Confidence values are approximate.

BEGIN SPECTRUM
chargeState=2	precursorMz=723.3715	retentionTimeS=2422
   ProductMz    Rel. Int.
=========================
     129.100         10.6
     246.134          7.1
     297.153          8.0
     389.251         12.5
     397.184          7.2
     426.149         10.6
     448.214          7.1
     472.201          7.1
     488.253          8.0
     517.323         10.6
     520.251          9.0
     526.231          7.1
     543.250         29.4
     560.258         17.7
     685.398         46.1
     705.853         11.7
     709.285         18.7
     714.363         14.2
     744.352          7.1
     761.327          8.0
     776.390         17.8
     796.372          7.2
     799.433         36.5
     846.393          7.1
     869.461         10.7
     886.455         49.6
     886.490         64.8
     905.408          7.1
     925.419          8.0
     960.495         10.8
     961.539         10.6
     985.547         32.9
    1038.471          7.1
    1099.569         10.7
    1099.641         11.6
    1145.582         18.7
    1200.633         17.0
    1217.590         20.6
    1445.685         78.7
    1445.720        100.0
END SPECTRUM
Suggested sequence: SGTTNVSNPAQTLR (high)
Modified residues: none
Chemical formula: C58H100N20O23
Mass error: +1.0 ppm
Intensity explained: 39%
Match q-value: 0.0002
Protein: Uncharacterized protein (D915_009968, A0A4E0RWC0)
Residues: 697-710
Organism: Fasciola hepatica
Precursor neutral mass: 1444.728 Da
Order not fixed by the main ion series: S1-T3, P9-Q11, T12-R14
Ion assignments: y3 = 389.251, y6 = 685.398, y7 = 799.433, y8 = 886.490, y9 = 985.547, y10 = 1099.569, y11 = 1200.633, b6 = 560.258, b8 = 761.327, y8-NH3 = 869.461, b6-NH3 = 543.250, precursor-H2O²⁺ = 714.363, int(PAQ) = 297.153

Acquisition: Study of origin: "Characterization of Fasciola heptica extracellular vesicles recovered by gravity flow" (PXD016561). The origin of the sample is Fasciola hepatica. Conditions of this sample: material: extracellular vesicles from excretory-secretory products; time: adult stage, 5 h culture; extract: gravity flow dialysis isolation. For digestion, trypsin was used.